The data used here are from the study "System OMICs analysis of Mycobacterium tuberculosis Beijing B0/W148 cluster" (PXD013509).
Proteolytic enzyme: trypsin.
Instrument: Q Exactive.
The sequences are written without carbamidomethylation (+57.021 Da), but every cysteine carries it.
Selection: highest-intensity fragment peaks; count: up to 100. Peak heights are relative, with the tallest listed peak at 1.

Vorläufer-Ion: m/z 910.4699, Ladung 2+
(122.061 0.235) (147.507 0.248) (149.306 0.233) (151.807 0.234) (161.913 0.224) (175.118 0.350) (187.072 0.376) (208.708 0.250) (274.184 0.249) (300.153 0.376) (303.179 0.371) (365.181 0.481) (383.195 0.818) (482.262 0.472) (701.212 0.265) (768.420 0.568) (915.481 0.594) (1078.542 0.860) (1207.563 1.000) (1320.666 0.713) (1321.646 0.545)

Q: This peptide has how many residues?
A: Its length is 16 residues.

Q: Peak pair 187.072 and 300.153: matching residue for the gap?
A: gap=113.081; residue=leucine or isoleucine (L/I); residue mass=113.084

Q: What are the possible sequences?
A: EGLTVLEYFINTHGAR - 99%

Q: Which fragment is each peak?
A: 175.118 y1, 187.072 b2, 300.153 b3, 303.179 y3, 383.195 b4-H2O, 482.262 b5-H2O, 768.420 y7, 915.481 y8, 1078.542 y9, 1207.563 y10, 1320.666 y11

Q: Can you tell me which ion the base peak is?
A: The peak at m/z 1207.563 is y10: the last 10 residues (EYFINTHGAR), charge 1+.

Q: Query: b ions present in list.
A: b2 and b3.